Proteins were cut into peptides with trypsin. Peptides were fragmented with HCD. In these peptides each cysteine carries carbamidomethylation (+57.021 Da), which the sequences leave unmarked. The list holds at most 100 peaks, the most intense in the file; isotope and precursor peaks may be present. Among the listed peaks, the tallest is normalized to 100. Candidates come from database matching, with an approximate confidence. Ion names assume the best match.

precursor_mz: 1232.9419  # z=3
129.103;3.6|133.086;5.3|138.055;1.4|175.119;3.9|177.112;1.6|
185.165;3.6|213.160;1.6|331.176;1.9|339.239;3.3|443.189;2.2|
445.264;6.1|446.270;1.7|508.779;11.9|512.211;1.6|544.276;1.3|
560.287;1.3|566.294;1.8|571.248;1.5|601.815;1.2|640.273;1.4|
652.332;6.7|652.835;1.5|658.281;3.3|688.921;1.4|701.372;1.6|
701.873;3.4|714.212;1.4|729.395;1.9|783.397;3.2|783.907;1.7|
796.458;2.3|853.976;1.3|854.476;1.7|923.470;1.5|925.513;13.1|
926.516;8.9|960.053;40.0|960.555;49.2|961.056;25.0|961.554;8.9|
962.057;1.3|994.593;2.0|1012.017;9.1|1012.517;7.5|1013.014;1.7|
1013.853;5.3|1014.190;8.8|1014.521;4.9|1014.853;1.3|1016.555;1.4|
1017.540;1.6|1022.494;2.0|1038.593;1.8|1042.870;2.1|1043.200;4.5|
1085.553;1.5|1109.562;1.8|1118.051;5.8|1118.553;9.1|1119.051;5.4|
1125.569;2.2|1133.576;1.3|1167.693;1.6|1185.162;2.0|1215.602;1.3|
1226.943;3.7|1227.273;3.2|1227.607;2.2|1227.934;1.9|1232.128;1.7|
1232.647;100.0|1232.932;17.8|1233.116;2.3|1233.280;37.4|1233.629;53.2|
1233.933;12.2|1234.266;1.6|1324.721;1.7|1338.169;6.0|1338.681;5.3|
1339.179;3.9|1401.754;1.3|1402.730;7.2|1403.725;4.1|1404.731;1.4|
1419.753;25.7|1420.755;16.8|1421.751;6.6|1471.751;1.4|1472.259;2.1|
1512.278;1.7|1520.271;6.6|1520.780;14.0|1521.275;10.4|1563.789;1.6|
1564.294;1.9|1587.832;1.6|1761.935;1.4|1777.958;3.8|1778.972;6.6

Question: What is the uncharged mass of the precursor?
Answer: Multiplying (m/z − 1.00728) by 3 gives a neutral mass of 3695.804 Da.

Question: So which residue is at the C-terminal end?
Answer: That is arginine (R).

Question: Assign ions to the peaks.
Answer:
ion	m/z
y1	175.119
y3	445.264
y4	560.287
y8	1016.555
y8(2+)	508.779
y9(2+)	566.294
y10(2+)	601.815
y11(2+)	652.332
y12	1402.730
y12(2+)	701.873
y13(2+)	783.397
y18(2+)	1012.017
y20(2+)	1118.051
y24(2+)	1338.169
y27(2+)	1471.751
y28(2+)	1520.271
y29(2+)	1563.789
b6	443.189
b7	571.248
b8	658.281
b12	1022.494
y15-18	1761.935
b8-18	640.273
parent-18(3+)	1226.943
y3+i	446.270
y11(2+)+i	652.835
y18(2+)+i	1012.517
y18(2+)+2i	1013.014
y20(2+)+i	1118.553
y20(2+)+2i	1119.051
parent-18(3+)+i	1227.273
parent-18(3+)+2i	1227.607
parent-18(3+)+3i	1227.934
y24(2+)+i	1338.681
y24(2+)+2i	1339.179
y12+i	1403.725
y12+2i	1404.731
y27(2+)+i	1472.259
y28(2+)+i	1520.780
y28(2+)+2i	1521.275
y29(2+)+i	1564.294

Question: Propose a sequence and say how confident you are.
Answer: {"GGGEAAQSPGPLPQSKPDGGETLYVTADLTLEDNRR": 0.99}

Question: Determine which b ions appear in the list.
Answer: b6, b7, b8 and b12.

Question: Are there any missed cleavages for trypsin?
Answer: 1; cleavage was missed after R35.

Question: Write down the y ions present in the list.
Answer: y1, y3, y4, y8, y9, y10, y11, y12, y13, y18, y20, y24, y27, y28 and y29.